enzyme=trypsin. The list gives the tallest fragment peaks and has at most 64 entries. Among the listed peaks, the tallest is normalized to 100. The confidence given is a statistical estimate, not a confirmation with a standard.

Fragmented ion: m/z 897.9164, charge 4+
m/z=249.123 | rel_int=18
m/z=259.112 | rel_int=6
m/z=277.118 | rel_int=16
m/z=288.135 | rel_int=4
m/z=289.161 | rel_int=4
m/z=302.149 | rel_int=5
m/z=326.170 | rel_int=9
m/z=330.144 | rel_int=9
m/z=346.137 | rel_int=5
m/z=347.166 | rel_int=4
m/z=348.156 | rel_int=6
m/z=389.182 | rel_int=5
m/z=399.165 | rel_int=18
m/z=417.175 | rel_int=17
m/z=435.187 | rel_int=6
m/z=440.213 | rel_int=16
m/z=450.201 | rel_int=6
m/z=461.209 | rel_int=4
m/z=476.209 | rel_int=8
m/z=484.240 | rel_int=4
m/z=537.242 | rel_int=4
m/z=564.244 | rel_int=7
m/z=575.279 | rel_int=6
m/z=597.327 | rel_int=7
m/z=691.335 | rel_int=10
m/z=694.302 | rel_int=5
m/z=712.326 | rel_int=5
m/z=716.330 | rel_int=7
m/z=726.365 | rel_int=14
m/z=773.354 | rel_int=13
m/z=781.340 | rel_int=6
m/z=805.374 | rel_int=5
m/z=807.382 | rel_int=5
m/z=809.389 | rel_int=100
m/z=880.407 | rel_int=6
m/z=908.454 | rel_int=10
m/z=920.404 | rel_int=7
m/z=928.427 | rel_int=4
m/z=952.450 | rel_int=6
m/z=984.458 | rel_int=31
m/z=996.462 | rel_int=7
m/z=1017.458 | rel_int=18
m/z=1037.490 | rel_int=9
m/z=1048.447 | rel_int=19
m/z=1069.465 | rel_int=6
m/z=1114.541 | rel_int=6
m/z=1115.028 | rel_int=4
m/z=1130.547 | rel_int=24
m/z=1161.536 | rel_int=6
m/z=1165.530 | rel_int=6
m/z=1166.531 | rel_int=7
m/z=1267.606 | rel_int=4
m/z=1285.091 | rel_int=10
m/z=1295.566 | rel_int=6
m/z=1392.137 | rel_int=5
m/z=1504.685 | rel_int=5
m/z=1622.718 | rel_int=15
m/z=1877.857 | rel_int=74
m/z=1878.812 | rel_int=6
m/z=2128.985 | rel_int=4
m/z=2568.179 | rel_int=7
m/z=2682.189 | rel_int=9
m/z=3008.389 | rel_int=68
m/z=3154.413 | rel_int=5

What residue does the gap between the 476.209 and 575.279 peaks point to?
The match is valine (V): gap 99.070, residue mass 99.068.

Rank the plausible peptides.
EFASFPEVNPEDVHLPASPTEEEEVPHVEGDR [99%]

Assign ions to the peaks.
249.123 is a2; 259.112 is b2-H2O; 277.118 is b2; 326.170 is PEV internal; 330.144 is b3-H2O; 347.166 is y3; 348.156 is b3; 417.175 is b4-H2O; 435.187 is b4; 440.213 is PEVN internal; 476.209 is y4; 564.244 is b5-H2O; 575.279 is y5; 691.335 is PEDVHL internal; 712.326 is y6; 809.389 is y7; 908.454 is y8; 1037.490 is y9; 1166.531 is y10; 1295.566 is y11; 1622.718 is y14; 1877.857 is y17; 2568.179 is y23; 2682.189 is y24; 3154.413 is y28

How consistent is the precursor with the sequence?
Against the calculated m/z of 897.9155, the error is +1.0 ppm.

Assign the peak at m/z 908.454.
m/z: 908.454 | Ion: y8 | Description: the last 8 residues (VPHVEGDR), charge 1+

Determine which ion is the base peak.
The m/z 809.389 peak is y7, meaning the last 7 residues (PHVEGDR), charge 1+.

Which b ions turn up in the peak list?
b2, b3 and b4.